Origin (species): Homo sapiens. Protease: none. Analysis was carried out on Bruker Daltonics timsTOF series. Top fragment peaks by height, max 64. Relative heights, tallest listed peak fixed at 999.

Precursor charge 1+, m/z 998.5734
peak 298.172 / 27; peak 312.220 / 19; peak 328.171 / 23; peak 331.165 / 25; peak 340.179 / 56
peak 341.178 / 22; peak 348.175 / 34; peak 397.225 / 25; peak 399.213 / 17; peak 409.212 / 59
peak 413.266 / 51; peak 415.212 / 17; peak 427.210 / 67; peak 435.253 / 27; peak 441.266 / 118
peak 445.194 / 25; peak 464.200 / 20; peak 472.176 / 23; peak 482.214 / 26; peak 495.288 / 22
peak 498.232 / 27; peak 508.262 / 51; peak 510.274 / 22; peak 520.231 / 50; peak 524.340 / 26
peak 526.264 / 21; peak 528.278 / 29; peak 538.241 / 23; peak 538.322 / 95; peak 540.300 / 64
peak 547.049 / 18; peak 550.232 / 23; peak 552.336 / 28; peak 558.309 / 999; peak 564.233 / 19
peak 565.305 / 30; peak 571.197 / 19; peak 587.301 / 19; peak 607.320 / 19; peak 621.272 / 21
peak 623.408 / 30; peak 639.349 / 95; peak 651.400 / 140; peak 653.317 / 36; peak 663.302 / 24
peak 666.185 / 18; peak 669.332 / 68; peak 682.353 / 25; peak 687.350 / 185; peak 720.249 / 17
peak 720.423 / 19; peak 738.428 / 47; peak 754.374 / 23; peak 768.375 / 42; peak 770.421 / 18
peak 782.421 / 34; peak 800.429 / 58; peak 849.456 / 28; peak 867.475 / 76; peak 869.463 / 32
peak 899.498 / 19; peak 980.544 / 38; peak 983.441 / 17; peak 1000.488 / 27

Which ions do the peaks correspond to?
348.175,y3 +SEL
558.309,y5 +PI
687.350,y6 +E
800.429,y7 +I
899.498,y8 +V
312.220,b3 +VVI
441.266,b4 +E
538.322,b5 +P
651.400,b6 +I
738.428,b7 +S
867.475,b8 +E
540.300,y5-H2O
669.332,y6-H2O
782.421,y7-H2O
720.423,b7-H2O
849.456,b8-H2O
413.266,a4
623.408,a6
980.544,precursor-H2O
298.172,internal-PIS
340.179,internal-IEP
427.210,internal-EPIS
341.178,internal-IEP M+1

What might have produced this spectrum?
VVIEPISEL
Estimated confidence: confident, 99%

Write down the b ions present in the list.
b3, b4, b5, b6, b7 and b8.